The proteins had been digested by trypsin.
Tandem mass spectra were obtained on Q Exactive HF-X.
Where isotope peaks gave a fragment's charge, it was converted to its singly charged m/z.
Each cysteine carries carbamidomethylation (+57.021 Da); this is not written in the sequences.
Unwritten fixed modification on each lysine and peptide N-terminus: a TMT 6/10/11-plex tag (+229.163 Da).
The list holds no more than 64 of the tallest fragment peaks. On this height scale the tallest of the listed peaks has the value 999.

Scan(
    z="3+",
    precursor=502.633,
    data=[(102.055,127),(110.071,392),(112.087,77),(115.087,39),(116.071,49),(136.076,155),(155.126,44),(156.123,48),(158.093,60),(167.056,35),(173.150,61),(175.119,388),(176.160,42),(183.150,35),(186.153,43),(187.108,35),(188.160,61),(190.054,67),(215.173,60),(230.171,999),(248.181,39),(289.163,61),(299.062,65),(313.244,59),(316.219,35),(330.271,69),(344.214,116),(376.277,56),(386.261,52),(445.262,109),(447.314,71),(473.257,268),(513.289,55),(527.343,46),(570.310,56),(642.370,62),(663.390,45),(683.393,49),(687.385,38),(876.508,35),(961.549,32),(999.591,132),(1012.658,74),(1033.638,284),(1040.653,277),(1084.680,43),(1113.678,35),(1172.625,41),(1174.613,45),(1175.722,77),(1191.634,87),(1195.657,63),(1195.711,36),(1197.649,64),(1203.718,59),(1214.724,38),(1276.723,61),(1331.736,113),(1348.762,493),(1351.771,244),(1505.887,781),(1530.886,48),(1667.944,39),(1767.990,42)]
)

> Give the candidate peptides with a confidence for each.
NEPIKYQR
How sure: almost certain

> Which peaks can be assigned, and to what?
175.119 is y1; 1033.638 is y6; 344.214 is b1; 473.257 is b2; 570.310 is b3; 683.393 is b4; 1040.653 is b5; 1203.718 is b6; 158.093 is y1-NH3; 316.219 is a1; 445.262 is a2; 1012.658 is a5; 1175.722 is a6; 1505.887 is parent; 102.055 is immonium E; 112.087 is immonium R-NH3; 136.076 is immonium Y; 230.171 is whole tag

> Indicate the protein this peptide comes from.
Probable ribosome biogenesis protein RLP24 (RSL24D1, Q9UHA3), residues 76 to 83.

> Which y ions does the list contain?
y1 and y6.